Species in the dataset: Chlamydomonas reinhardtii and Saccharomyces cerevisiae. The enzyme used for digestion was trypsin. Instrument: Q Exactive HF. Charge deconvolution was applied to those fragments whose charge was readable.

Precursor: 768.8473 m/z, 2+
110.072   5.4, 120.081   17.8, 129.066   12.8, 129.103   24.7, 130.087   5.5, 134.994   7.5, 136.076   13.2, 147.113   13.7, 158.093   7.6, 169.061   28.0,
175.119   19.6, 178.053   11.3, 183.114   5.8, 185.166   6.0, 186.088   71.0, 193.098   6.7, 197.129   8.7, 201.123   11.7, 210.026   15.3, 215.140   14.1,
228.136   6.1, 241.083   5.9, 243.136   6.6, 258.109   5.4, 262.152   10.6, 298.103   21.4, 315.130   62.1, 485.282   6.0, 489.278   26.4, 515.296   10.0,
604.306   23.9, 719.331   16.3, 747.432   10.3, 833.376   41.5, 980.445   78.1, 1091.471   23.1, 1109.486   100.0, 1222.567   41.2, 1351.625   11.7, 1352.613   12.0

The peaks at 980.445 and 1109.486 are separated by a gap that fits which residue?
The observed gap, 129.041, agrees with the residue mass of glutamate (E), 129.043.

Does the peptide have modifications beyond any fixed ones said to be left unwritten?
No modifications to list.

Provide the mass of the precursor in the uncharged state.
M = (m/z − 1.00728) × 2 = 1535.680 Da.

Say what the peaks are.
mz,ion
175.119,y1
262.152,y2
489.278,y4
604.306,y5
719.331,y6
833.376,y7
980.445,y8
1109.486,y9
1222.567,y10
1351.625,y11
186.088,b2
315.130,b3
1091.471,y9-18
169.061,b2-17
298.103,b3-17
158.093,a2
183.114,LS-18 internal
201.123,LS internal
215.140,EI-28 internal
228.136,NL internal
243.136,EI internal
258.109,QE internal
120.081,imm F

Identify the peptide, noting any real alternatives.
  GQEIEFNDDNLSR 0.99

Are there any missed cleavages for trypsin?
No missed sites.